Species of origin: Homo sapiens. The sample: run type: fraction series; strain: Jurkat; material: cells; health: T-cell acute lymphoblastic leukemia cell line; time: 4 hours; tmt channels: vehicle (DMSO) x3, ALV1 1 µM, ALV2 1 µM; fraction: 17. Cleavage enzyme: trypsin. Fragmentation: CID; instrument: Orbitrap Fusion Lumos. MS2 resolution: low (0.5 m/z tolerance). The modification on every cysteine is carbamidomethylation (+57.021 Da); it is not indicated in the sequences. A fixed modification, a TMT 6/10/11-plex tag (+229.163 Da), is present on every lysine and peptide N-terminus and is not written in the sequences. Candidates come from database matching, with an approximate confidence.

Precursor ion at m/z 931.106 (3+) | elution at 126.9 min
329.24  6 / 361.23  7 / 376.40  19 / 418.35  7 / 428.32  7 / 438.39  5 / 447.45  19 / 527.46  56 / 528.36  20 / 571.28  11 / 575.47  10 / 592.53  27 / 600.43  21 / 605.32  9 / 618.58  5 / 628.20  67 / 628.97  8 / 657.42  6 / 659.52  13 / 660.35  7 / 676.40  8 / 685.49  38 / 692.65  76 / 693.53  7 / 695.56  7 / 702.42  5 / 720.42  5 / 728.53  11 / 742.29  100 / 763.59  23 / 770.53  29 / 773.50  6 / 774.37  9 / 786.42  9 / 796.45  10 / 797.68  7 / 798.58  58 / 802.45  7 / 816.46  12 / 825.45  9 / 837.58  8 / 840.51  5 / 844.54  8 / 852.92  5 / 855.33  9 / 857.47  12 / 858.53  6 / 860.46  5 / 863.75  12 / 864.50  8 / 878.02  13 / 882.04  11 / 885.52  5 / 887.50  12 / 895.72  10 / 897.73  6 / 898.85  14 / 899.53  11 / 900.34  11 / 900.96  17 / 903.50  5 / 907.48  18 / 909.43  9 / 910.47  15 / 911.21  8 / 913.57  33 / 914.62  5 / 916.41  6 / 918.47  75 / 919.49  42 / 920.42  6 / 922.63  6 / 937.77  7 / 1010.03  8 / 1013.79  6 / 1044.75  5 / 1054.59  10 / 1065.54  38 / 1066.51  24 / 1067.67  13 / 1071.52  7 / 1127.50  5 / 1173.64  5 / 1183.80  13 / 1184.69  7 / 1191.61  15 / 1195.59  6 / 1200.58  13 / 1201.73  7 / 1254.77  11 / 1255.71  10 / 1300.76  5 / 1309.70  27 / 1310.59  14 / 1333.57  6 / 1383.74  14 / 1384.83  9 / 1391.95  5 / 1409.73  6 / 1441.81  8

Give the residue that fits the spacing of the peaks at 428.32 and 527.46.
That is a gap of 99.14, so it matches valine (V) (residue mass 99.07).

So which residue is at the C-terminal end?
Arginine, R.

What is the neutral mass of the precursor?
Using (m/z − 1.00728) × 3, the mass is 2790.296 Da.

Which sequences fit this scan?
VVVPATEEEAEVDEFPTDGEEDR
How sure: confident

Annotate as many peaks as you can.
329.24: b1; 428.32: b2; 527.46: b3; 528.36: b3 M+1; 605.32: y5; 628.20: b10(2+); 692.65: b11(2+); 695.56: b5; 702.42: y6-18; 720.42: y6; 742.29: b12(2+); 860.46: y15-18(2+); 918.47: y8; 919.49: y8 M+1; 937.77: b15(2+); 1054.59: b8; 1065.54: y9; 1066.51: y9 M+1; 1183.80: b9; 1184.69: b9 M+1; 1254.77: b10; 1255.71: b10 M+1; 1383.74: b11; 1384.83: b11 M+1